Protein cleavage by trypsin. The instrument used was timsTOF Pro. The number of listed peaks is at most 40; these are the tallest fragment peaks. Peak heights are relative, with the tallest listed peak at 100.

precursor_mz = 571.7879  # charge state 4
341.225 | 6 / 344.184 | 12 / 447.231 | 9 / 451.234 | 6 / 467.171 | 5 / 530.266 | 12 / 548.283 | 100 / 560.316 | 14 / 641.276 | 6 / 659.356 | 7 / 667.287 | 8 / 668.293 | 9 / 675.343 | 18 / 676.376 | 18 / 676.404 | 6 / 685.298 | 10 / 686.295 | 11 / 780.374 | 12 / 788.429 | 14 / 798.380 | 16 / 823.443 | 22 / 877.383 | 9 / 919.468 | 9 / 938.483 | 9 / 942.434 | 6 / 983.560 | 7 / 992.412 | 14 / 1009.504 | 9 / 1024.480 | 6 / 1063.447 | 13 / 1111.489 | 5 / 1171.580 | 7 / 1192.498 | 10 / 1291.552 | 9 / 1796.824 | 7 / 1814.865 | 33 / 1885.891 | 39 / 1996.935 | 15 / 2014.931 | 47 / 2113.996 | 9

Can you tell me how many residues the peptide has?
Residue count: 19.

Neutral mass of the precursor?
The m/z less the proton mass (1.00728), all multiplied by 4, is 2283.122 Da.

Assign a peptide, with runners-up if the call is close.
VAVEAPMREEYADFKPFER [99%]

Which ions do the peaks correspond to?
451.234 is y3, 530.266 is y4-H2O, 548.283 is y4, 659.356 is y5-NH3, 676.376 is y5, 823.443 is y6, 938.483 is y7, 1009.504 is y8, 1796.824 is y14-H2O, 1814.865 is y14, 1885.891 is y15, 1996.935 is y16-H2O, 2014.931 is y16, 2113.996 is y17

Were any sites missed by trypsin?
n = 1; after R8.

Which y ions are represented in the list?
y3, y4, y5, y6, y7, y8, y14, y15, y16 and y17.

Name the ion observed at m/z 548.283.
Identity of m/z 548.283: y4 - the last 4 residues (PFER), charge 1+.

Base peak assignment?
The signal at m/z 548.283 corresponds to y4, namely the last 4 residues (PFER), charge 1+.